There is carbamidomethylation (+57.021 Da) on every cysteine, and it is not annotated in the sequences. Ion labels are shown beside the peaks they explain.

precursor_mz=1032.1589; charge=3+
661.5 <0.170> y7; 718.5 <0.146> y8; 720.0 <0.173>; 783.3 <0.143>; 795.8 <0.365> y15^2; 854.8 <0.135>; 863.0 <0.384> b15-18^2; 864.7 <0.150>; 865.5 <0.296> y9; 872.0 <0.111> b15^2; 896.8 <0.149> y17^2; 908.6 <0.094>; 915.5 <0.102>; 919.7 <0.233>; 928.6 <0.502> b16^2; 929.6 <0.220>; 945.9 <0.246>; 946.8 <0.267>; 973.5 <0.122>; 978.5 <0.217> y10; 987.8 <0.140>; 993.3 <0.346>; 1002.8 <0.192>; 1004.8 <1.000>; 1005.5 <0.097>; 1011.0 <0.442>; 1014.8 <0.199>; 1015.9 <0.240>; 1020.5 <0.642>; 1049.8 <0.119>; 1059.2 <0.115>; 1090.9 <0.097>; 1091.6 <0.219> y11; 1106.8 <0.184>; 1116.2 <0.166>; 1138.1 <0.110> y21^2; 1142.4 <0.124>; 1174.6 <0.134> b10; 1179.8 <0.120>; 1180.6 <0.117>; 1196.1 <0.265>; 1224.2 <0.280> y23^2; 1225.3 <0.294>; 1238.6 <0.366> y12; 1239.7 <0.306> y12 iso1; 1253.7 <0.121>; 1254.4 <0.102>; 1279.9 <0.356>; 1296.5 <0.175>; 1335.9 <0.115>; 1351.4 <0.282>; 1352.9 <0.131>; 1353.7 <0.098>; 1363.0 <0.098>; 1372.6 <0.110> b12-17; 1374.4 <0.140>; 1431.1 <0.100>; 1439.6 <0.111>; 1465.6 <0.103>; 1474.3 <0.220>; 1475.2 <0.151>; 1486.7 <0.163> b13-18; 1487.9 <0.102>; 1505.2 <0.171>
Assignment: EELFQGDAFHQSDTHIFIIM(+15.99)GASGDLAK at M+1, 0.90
Mods: oxidation on M20; Calculated monoisotopic mass: 3092.4550 Da; Share of listed intensity explained: 30%; Precursor neutral mass: 3093.455 Da (M+1 peak)

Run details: The sample is from Homo sapiens. Recorded for this sample: strain: HEK293T; material: Flag-immunopurified G6PD from cells; genotype: wild-type G6PD; extract: in-gel trypsin digest of G6PD band. Protein digestion was performed with trypsin. The instrument in this experiment was LTQ Orbitrap; ions were fragmented by CID. Fragments were measured at unit resolution, so match them within 0.5 m/z.